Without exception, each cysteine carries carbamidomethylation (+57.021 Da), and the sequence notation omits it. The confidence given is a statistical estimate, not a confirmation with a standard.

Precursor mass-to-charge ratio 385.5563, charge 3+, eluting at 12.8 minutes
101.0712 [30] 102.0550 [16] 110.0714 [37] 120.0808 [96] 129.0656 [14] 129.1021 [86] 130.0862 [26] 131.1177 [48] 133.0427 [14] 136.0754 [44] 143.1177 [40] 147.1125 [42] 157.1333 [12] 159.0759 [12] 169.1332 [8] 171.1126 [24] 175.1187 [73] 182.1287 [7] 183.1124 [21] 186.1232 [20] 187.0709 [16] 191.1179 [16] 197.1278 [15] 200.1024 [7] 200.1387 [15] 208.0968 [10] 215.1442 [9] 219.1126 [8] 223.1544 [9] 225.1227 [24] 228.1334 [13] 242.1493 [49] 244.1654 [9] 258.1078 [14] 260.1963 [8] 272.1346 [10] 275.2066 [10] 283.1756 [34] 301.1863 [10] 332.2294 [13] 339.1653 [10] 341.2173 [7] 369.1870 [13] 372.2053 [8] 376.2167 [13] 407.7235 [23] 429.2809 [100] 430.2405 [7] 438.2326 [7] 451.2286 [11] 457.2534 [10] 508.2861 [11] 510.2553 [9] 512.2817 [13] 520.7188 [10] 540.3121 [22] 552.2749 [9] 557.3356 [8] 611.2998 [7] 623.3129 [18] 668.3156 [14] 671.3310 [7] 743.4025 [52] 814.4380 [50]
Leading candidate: LQVAGEQPGKK
ID confidence: 99%
Other contenders: none
Elemental formula: C50H87N15O16 | Theoretical neutral mass: 1153.6455 Da | Error: +1.3 ppm | Bonds covered: 8 of 10 | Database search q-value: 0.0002 | Observed mass: 1153.647 Da | Order taken from the database: L1-Q2, G5-E6
Annotated peaks: y1 (147.1125), y2 (275.2066), y3 (332.2294), y4 (429.2809), y4^2+ (215.1442), y5 (557.3356), y7 (743.4025), y7^2+ (372.2053), y8 (814.4380), y8^2+ (407.7235), y9^2+ (457.2534), b2 (242.1493), b3 (341.2173), y1-H2O (129.1021), y1-NH3 (130.0862), y5-NH3 (540.3121), y10-H2O^2+ (512.2817), b2-NH3 (225.1227), internal VAG (228.1334), internal AGE (258.1078), internal PGK (283.1756), imm Q (101.0712), imm E (102.0550)

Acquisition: Species of origin: Actinia fragacea. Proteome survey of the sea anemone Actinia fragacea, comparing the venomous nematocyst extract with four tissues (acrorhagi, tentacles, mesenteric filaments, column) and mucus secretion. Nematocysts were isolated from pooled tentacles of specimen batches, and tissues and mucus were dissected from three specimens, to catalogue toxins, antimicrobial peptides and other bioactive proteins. Recorded for this sample: material: nematocysts; extract: SDT buffer protein extract, trypsin digest. Cleaved with trypsin. MS instrument: Q Exactive HF.